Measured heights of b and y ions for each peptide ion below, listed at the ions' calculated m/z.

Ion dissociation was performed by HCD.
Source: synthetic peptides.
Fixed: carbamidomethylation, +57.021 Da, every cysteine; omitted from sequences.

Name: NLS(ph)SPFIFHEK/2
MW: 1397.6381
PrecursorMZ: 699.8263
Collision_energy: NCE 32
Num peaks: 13
147.11 10 y1
228.13 40 b2
276.16 20 y2
395.13 8 b3
413.21 49 y3
459.25 39 y7++
502.76 6 y8++
560.28 64 y4
673.37 27 y5
820.44 32 y6
917.49 100 y7
1004.52 58 y8
1171.52 18 y9

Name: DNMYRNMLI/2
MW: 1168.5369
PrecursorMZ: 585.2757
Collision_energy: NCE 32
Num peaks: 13
132.10 73 y1
230.08 62 b2
245.19 30 y2
361.12 7 b3
397.67 17 b6++
463.19 14 b7++
646.37 16 y5
680.28 11 b5
794.33 77 b6
809.43 49 y6
925.37 100 b7
940.47 33 y7
1038.45 35 b8

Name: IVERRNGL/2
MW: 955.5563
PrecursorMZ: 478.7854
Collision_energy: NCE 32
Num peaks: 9
132.10 1 y1
213.16 5 b2
308.19 19 y5++
327.71 5 b5++
384.73 3 b6++
413.24 2 b7++
422.24 100 y7++
459.27 2 y4
744.41 2 y6

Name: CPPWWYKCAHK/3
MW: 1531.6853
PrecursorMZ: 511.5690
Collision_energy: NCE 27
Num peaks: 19
147.11 11 y1
258.09 6 b2
284.17 3 y2
322.17 2 y5++
355.14 3 b3
355.21 2 y3
403.70 6 y6++
496.74 6 y7++
515.24 12 y4
541.22 2 b4
589.78 12 y8++
638.31 100 y9++
643.33 9 y5
686.83 37 y10++
693.80 6 b10++
727.30 3 b5
806.40 8 y6
890.37 2 b6
992.48 10 y7

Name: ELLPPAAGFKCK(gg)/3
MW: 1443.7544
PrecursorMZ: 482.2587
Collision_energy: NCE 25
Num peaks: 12
243.13 8 b2
261.16 1 y1
356.22 1 b3
421.19 1 y2
496.75 14 y8++
545.28 100 y9++
549.28 1 y3
601.82 5 y10++
753.37 3 y5
824.41 2 y6
895.45 1 y7
992.50 4 y8

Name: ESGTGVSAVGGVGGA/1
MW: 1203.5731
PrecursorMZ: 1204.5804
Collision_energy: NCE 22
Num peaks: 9
516.28 24 y7
587.31 18 y8
674.35 55 y9
788.38 68 b9
845.40 18 b10
902.42 23 b11
1001.49 100 b12
1058.51 16 b13
1115.53 20 b14